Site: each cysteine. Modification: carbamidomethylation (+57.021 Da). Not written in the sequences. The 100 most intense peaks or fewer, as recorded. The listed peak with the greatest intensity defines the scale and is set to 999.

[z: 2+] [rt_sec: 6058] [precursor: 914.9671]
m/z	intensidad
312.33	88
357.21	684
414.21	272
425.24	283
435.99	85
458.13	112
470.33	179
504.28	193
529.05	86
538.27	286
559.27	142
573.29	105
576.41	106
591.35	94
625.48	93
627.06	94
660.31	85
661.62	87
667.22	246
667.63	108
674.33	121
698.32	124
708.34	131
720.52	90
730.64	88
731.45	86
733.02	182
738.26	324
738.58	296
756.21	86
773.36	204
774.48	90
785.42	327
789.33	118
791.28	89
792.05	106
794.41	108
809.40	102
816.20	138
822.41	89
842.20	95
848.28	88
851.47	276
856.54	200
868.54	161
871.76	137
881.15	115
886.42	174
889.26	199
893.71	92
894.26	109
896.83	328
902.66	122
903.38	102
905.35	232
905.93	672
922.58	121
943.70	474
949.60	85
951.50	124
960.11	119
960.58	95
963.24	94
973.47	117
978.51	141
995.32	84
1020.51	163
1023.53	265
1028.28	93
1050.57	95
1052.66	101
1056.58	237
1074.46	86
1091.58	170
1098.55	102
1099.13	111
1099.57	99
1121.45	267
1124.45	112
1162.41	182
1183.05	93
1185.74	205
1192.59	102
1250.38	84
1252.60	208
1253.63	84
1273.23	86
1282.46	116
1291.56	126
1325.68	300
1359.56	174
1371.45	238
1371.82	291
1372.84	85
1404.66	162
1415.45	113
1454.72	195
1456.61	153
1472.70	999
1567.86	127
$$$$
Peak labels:
* 470.33 = y4
* 698.32 = y6
* 785.42 = y7
* 856.54 = y8
* 943.70 = y9
* 1056.58 = y10
* 529.05 = y10 2+
* 1185.74 = y11
* 1371.82 = y13
* 458.13 = b4
* 773.36 = b7
* 886.42 = b8
* 973.47 = b9
* 1359.56 = b13
* 357.21 = b3 or y3
* 1454.72 = b14-H2O or y14-H2O
* 1472.70 = y14 or b14
* 905.93 = parent-H2O 2+
* 774.48 = b7 isotope
* 1372.84 = y13 isotope
Interpretation: CPVTGEELSASDLLPLK [high]
PTMs: only the fixed ones; Formula: C79H133N19O28S; Calculated monoisotopic mass: 1827.9288 Da; Intensity explained: 33%; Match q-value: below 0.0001; From protein: Pre-mRNA-processing factor 19 (AB1Y20_015651, A0AB34K155); Organism: Prymnesium parvum; Observed mass: 1827.920 Da

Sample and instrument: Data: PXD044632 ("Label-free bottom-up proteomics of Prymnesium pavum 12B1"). Species of origin: Prymnesium parvum. Conditions of this sample: strain: 12B1; material: lyophilized cell pellet; extract: tryptic peptides (urea/SDS lysate). Digestion was done with trypsin. Mass spectrometer: Orbitrap Fusion. Fragmentation method: CID. MS2 resolution: low (0.5 m/z tolerance).